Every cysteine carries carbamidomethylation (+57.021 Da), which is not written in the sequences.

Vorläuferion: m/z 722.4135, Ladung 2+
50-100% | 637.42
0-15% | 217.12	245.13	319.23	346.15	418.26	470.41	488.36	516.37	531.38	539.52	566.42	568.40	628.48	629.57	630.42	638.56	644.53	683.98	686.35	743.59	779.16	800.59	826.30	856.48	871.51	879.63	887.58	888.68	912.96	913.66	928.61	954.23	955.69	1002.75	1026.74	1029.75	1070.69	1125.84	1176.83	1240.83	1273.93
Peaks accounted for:
319.23,y3 +DGK
418.26,y4 +V
531.38,y5 +L
644.53,y6 +L
743.59,y7 +V
928.61,y9 +GQ
1029.75,y10 +T
1273.93,y12 +PF
637.42,y12++
800.59,b8
913.66,b9 +L
1026.74,b10 +L
1125.84,b11 +V
1240.83,b12 +D
628.48,y12-H2O++
Best candidate: GIPFTGQVLLVDGK [secure, 99%]
Mods: none | Matched intensity: 80% | Backbone bonds with an ion: 9 of 13 | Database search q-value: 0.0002 | Measured neutral mass: 1442.812 Da | Order not fixed by the main ion series: G1-I2, P3-F4, G6-Q7, G13-K14

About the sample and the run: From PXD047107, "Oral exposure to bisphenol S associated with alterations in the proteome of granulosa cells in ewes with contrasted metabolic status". The sample was taken from Ovis aries. Conditions of this sample: strain: Ile-de-France; material: granulosa cells from preovulatory follicles; fraction: gel band 1. enzyme=trypsin. The measurements were made on LTQ Orbitrap Velos. Fragment m/z values are accurate only to about 0.5.